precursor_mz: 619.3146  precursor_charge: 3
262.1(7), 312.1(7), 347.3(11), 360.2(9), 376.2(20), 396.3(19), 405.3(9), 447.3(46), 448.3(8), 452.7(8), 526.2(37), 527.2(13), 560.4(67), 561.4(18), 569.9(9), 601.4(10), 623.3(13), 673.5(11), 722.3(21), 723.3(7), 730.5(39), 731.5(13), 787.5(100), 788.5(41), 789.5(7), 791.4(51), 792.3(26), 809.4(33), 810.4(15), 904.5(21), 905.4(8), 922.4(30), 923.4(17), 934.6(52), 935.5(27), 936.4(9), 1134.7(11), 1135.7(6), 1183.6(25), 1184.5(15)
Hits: {"AHDSDPVSIFGGIIASNR": "very strong, 99%"}
Mods: none
Formula: C80H126N24O27
Theoretical neutral mass: 1854.9224 Da
Precursor mass error: -0.2 ppm
Intensity explained: 90%
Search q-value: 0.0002
Precursor neutral mass: 1854.922 Da
Stretches of unproven order: A1-D5, S16-R18
Explained peaks:
b6²⁺ 312.1
y3 376.2
b8²⁺ 405.3
y4 447.3
y4 iso1 448.3
b9-H2O²⁺ 452.7
b5 526.2
b5 iso1 527.2
y5 560.4
y5 iso1 561.4
b6 623.3
y6 673.5
b7 722.3
y7 730.5
y7 iso1 731.5
y8 787.5
y8 iso1 788.5
b8-H2O 791.4
b8-H2O iso1 792.3
b8 809.4
b8 iso1 810.4
b9-H2O 904.5
b9-H2O iso1 905.4
b9 922.4
b9 iso1 923.4
y9 934.6
y9 iso1 935.5
y11 1134.7
y11 iso1 1135.7
b12 1183.6
b12 iso1 1184.5

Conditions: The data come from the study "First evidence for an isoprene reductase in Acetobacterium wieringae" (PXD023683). Recorded for this sample: organism: enrichment culture (Acetobacterium wieringae and Comamonas sp.); material: cells; medium: H2/bicarbonate minimal medium; treatment: isoprene; time: 10 days. Enzyme: trypsin. Instrument and fragmentation method: Orbitrap Fusion Lumos, HCD. The fragment scans are low resolution (about ±0.5 m/z).